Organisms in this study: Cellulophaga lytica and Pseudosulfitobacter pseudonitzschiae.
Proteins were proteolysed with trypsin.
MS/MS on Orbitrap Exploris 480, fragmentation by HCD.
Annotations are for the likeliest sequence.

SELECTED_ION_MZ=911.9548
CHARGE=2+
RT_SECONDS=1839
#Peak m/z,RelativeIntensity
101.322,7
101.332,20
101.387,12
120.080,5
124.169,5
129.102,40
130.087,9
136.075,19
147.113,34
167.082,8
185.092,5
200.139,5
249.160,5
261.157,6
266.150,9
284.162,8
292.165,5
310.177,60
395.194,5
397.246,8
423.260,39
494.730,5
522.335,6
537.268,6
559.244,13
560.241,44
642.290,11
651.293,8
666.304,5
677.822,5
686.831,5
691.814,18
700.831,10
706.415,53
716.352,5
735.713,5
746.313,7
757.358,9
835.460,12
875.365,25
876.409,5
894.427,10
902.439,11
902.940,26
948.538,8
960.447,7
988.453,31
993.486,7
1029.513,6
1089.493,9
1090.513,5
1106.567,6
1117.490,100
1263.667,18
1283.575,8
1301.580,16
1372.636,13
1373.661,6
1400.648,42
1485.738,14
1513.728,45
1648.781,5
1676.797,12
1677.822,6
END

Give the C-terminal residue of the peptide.
Lysine, symbol K.

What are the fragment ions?
147.11 -> y1 +K, 310.18 -> y2 +Y, 423.26 -> y3 +L, 522.34 -> y4 +V, 706.42 -> y6 +PS, 835.46 -> y7 +E, 948.54 -> y8 +I, 1263.67 -> y10 +WE, 560.24 -> b5, 746.31 -> b6 +W, 875.37 -> b7 +E, 988.45 -> b8 +I, 494.73 -> b8++, 1117.49 -> b9 +E, 559.24 -> b9++, 1301.58 -> b11 +PS, 651.29 -> b11++, 1400.65 -> b12 +V, 700.83 -> b12++, 1513.73 -> b13 +L, 757.36 -> b13++, 1676.80 -> b14 +Y, 129.10 -> y1-H2O, 130.09 -> y1-NH3, 292.17 -> y2-H2O, 1283.58 -> b11-H2O, 642.29 -> b11-H2O++, 691.81 -> b12-H2O++, 1089.49 -> a9, 1485.74 -> a13, 902.94 -> p-H2O++, 167.08 -> int. PS-H2O, 185.09 -> int. PS, 266.15 -> int. PSV-H2O, 284.16 -> int. PSV, 397.25 -> int. PSVL, 136.08 -> imm. Y

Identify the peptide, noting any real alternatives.
#1 SRNSDWEIEPSVLYK | 99%

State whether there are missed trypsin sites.
1 found, after R2.

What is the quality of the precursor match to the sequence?
Referenced to the computed m/z of 911.9521, the error is +2.9 ppm.